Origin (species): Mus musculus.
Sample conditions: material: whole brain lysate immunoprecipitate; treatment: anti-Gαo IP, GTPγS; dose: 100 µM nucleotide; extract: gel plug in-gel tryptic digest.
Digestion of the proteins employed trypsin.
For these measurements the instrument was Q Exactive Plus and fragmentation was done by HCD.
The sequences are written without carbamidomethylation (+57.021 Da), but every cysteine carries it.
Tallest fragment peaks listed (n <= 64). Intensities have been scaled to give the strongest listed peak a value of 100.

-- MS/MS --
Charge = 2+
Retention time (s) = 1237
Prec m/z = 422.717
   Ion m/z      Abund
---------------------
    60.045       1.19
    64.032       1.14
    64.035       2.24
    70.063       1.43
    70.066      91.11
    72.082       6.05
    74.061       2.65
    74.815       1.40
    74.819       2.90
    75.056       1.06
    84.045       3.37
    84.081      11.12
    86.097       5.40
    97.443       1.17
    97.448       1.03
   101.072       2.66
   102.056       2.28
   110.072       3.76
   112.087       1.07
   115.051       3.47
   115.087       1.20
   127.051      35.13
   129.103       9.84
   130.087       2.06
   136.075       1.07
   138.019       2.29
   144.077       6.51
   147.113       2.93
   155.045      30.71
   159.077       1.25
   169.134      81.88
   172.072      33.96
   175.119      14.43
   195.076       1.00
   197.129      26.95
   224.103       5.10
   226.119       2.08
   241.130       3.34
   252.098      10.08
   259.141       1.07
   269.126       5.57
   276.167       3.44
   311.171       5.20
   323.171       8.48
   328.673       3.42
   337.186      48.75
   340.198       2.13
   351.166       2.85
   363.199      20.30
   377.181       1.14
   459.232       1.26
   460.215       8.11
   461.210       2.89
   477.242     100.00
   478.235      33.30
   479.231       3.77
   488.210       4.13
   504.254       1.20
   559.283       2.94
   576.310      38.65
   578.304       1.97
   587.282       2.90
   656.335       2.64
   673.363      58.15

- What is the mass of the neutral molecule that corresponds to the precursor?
  The neutral mass is 843.419 Da, from (m/z − 1.00728) × 2.

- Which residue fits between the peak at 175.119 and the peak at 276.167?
  The peaks are 101.048 apart, matching threonine (T) with residue mass 101.048.

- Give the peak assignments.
  477.242 y4, 70.066 imm(P), 169.134 PV-28 internal, 673.363 y6, 337.186 y6(2+), 576.310 y5, 172.072 b2, 155.045 b2-17, 197.129 PV internal, 363.199 y3, 175.119 y1, 252.098 b3-17, 460.215 y4-17, 144.077 a2, 72.082 imm(V), 269.126 b3, 311.171 NPV internal, 276.167 y2, 328.673 y6-17(2+), 241.130 a3, 559.283 y5-17, 351.166 b4-17, 74.061 imm(T), 656.335 y6-17, 459.232 y4-18, 60.045 imm(S), 259.141 y2-17, 112.087 imm(R-17)

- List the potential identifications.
  1. GNPVNSTR: 99%

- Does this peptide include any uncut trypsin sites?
  No missed sites.

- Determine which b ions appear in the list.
  b2 and b3.

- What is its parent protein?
  G protein-regulated inducer of neurite outgrowth 1 (Gprin1, Q3UNH4), residues 543 to 550.